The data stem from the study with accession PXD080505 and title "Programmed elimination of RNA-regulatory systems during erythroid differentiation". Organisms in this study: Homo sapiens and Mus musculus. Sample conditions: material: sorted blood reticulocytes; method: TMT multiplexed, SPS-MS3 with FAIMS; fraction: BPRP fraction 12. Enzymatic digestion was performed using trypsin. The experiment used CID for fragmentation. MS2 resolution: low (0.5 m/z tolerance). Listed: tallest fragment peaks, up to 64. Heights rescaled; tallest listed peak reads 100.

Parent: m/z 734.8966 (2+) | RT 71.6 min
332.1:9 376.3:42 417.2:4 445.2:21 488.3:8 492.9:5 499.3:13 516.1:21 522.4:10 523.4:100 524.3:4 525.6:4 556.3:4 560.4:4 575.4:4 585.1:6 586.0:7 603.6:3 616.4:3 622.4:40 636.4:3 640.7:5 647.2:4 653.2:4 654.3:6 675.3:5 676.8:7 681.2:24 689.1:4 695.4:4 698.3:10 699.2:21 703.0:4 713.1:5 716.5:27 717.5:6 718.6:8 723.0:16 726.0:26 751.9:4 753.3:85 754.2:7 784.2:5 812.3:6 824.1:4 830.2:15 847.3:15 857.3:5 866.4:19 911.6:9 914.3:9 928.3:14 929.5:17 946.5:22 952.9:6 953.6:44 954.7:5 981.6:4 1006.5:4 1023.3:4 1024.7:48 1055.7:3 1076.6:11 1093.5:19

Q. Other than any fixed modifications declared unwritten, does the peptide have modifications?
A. Reportable modification: yes; carbamidomethylation on C1 and a TMT 6/10/11-plex tag on K11.

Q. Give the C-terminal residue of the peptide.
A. Lysine, symbol K.

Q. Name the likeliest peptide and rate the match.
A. C[Carbamidomethyl]GNIASIMVFK[TMT6plex]
Reliability: 0.99

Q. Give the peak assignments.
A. 332.1 b3 | 376.3 y1 | 417.2 a4 | 445.2 b4 | 488.3 a5 | 499.3 b5-NH3 | 516.1 b5 | 523.4 y2 | 524.3 y2 M+1 | 622.4 y3 | 698.3 b7-H2O | 699.2 b7-NH3 | 716.5 b7 | 717.5 b7 M+1 | 726.0 prec-H2O²⁺ | 753.3 y4 | 754.2 y4 M+1 | 830.2 b8-NH3 | 847.3 b8 | 866.4 y5 | 929.5 b9-NH3 | 946.5 b9 | 953.6 y6 | 954.7 y6 M+1 | 1024.7 y7 | 1076.6 b10-NH3 | 1093.5 b10

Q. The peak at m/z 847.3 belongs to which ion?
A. You are looking at b8 at m/z 847.3, which corresponds to the first 8 residues (CGNIASIM), charge 1+.

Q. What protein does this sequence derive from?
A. Serine/threonine-protein phosphatase 6 catalytic subunit (PPP6C, O00743, Homo sapiens), residues 265 to 275; it is shared, with other genes numbering 1.